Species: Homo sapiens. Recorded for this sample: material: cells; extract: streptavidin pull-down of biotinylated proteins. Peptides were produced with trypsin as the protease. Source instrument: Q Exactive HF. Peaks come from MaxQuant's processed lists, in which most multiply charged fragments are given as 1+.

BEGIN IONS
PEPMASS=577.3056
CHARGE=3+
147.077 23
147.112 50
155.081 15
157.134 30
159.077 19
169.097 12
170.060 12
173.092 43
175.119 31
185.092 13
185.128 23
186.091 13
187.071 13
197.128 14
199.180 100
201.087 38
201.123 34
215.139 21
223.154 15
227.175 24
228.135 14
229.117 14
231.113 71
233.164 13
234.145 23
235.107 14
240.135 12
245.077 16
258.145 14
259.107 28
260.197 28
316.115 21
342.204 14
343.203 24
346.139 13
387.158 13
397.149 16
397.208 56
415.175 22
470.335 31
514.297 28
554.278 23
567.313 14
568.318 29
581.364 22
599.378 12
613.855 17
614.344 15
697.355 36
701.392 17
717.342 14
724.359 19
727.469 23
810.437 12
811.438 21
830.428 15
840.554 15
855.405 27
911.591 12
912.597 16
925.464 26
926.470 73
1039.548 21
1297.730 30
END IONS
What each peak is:
mz,ion
147.112,y1
260.197,y2
470.335,y4
599.378,y5
727.469,y6
840.554,y7
911.591,y8
613.855,y11(2+)
1297.730,y12
259.107,b2
346.139,b3
581.364,y5-H2O
231.113,a2
316.115,internal ADE
Suggested sequence: [Gln->pyro-Glu]-QFSSADEAALKEPIIK
Confidence: 99%
Modified residues: cyclisation to pyroglutamate on the N-terminus
Mass error: +0.9 ppm
Explained intensity: 24%
Bonds covered: 11 of 15
From protein: Methylcrotonoyl-CoA carboxylase beta chain, mitochondrial (MCCC2, Q9HCC0)
Residues: 496-511
Species: Homo sapiens
Observed mass: 1728.895 Da
Residues whose order the peaks leave open: Q1-F2, D6-A8, P13-I14